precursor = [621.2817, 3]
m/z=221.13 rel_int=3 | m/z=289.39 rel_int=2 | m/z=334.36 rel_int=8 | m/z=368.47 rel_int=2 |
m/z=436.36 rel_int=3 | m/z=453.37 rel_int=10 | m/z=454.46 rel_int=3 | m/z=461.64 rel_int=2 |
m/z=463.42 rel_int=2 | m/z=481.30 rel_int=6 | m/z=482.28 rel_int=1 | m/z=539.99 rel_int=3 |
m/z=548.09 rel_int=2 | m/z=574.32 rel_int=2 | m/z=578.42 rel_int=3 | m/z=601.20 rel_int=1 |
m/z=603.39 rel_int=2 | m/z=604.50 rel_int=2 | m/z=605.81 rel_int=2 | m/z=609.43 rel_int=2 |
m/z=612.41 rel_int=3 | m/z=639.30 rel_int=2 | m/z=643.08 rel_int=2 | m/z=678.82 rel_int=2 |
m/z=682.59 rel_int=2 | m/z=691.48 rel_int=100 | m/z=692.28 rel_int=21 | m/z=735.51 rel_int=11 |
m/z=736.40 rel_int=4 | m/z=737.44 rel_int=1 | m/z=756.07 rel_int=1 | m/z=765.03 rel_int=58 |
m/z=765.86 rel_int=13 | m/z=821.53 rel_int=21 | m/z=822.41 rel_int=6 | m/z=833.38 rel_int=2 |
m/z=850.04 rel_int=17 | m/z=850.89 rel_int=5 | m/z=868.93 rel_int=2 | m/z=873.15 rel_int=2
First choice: YGLFPETEC[+45.9877]HPTFFK (0.99)
Modified residues: methylthio (MMTS) blocking on C9 | Formula: C88H120N18O23S2 | Mass error: +0.9 ppm | Explained intensity: 69%
Ion assignments:
b_2+: 221.13
b_3+: 334.36
a_4+: 453.37
b_4+: 481.30
b_4+ isotope: 482.28
y_13+++: 548.09
b_10++: 612.41
y_5+: 639.30
y_11++: 691.48
y_12++: 765.03
y_13++: 821.53
y_14++: 850.04

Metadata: The sample is from Bemisia tabaci. Sample details: material: whole adult insects; medium: cotton seedlings. The proteins underwent trypsin digestion. These spectra were measured on LTQ Orbitrap Velos. Low-resolution MS/MS; allow 0.5 m/z on fragment masses.